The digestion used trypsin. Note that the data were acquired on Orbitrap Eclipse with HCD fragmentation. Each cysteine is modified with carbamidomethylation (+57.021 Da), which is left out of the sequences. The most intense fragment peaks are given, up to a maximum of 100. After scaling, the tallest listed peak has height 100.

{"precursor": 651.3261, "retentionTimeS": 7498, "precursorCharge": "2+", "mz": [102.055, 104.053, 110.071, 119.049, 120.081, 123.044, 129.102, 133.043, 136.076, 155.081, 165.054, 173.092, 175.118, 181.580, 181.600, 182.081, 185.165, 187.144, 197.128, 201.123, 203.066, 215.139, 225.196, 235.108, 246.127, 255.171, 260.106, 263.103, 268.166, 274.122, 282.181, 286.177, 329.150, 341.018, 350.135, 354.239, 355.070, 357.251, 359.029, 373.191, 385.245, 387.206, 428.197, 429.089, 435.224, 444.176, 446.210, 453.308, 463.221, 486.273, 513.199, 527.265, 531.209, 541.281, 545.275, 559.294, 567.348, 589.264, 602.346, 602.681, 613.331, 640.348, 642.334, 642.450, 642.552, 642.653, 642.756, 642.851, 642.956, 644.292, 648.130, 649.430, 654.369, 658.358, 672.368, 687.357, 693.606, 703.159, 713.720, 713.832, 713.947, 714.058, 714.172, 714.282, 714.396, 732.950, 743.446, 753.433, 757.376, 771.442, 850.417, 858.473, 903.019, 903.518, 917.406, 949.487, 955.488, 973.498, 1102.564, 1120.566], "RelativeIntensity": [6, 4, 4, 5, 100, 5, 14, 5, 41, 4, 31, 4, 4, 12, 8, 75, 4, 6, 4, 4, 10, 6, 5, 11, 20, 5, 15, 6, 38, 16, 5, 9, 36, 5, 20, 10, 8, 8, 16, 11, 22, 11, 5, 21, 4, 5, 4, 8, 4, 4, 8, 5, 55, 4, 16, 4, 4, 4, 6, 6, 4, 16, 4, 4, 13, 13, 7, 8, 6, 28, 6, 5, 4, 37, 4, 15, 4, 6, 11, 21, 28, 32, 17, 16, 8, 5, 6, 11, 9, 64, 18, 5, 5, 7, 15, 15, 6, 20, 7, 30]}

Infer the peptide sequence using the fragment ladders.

Precursor: m/z 651.3261; charge: 2+; neutral mass: 1300.638 Da.

y series, C-terminal end first, starting from the mass of water plus a proton (19.018):
y1 182.081: +163.063 = Y
y2 329.150: +147.069 = F
y3 444.176: +115.026 = D
y4 531.209: +87.033 = S
y5 644.292: +113.083 = L/I
y6 757.376: +113.084 = L/I
y7 917.406: +160.030 = C(+57.02)
What remains between the final y ion and the whole peptide (MH+)? 384.24 = an unread stretch

b fragments, read from the N-terminus, starting with one proton (1.007):
b2 173.092: +172.085 = tentatively A + T, order unknown
b3 286.177: +113.085 = L/I
b4 385.245: +99.068 = V
b5 545.275: +160.030 = C(+57.02)
b6 658.358: +113.083 = L/I
b7 771.442: +113.084 = L/I
b8 858.473: +87.031 = S
b9 973.498: +115.025 = D
b10 1120.566: +147.068 = F
Step from the last b ion to MH+ less water: 163.07 = Y

What the steps support is <gap 172.085>LVCLLSDFY; they leave the rest open. I and L are not distinguished.

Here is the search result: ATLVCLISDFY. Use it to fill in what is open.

Gap 172.085 -> AT (172.085)
The whole peptide comes to 1300.637 Da, against 1300.638 measured.

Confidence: very high
Fragment ions: {"120.081": "immonium F", "133.043": "immonium C(cam)", "136.076": "immonium Y", "155.081": "b2-H2O", "173.092": "b2", "182.081": "y1", "187.144": "internal-TL-CO", "197.128": "internal-TL-H2O", "201.123": "internal-IS", "203.066": "internal-SD", "215.139": "internal-TL", "235.108": "internal-DF-CO", "246.127": "internal-CL-CO", "260.106": "internal-VC", "263.103": "internal-DF", "268.166": "b3-H2O", "274.122": "internal-CL", "286.177": "b3", "329.150": "y2", "350.135": "internal-SDF", "357.251": "a4", "373.191": "internal-LVC", "385.245": "b4", "387.206": "internal-CLI", "444.176": "y3", "463.221": "internal-ISDF", "486.273": "internal-LVCL", "513.199": "y4-H2O", "527.265": "b5-H2O", "531.209": "y4", "545.275": "b5", "640.348": "b6-H2O", "644.292": "y5", "658.358": "b6", "743.446": "a7", "753.433": "b7-H2O", "757.376": "y6", "771.442": "b7", "858.473": "b8", "917.406": "y7", "955.488": "b9-H2O", "973.498": "b9", "1102.564": "b10-H2O", "1120.566": "b10"}